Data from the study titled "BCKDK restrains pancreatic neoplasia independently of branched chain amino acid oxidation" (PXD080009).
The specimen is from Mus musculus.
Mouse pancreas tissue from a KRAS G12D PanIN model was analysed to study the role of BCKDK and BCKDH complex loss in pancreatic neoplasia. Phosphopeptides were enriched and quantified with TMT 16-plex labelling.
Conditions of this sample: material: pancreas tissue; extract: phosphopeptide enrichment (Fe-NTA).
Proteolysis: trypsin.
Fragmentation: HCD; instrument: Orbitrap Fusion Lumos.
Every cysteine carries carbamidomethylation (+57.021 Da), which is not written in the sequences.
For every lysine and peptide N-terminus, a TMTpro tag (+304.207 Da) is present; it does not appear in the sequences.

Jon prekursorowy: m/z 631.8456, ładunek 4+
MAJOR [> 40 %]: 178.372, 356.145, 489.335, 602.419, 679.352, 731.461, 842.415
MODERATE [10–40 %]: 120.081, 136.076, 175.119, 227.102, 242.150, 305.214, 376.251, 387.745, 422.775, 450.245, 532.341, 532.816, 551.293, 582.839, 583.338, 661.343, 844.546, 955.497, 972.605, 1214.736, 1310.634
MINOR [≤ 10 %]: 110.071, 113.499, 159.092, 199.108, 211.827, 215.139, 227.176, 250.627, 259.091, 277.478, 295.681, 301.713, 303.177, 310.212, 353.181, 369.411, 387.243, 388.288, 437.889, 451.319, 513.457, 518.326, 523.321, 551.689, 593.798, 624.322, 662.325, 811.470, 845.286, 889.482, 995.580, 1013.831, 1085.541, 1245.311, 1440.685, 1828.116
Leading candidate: ALLELQLEPEELYQTFQR
Assignment confidence: 50%
Alternative assignments: ALLELQLEPEEIYQTFQR (prob. 50%)
The I/L forms fit the peaks equally well.
Observed mass: 2523.353 Da
Peak labels, taking the likeliest candidate: 120.081 [F immonium] | 136.076 [Y immonium] | 175.119 [y1] | 199.108 [internal EP-CO] | 227.102 [internal EP] | 227.176 [internal LL] | 242.150 [internal LQ] | 259.091 [internal EE] | 303.177 [y2] | 305.214 [cleaved tag] | 356.145 [internal EPE] | 376.251 [b1] | 450.245 [y3] | 489.335 [b2] | 551.293 [y4] | 602.419 [b3] | 661.343 [y5-H2O] | 662.325 [y5-NH3] | 679.352 [y5] | 731.461 [b4] | 842.415 [y6] | 844.546 [b5] | 955.497 [y7] | 972.605 [b6] | 1214.736 [b8] | 1310.634 [y10]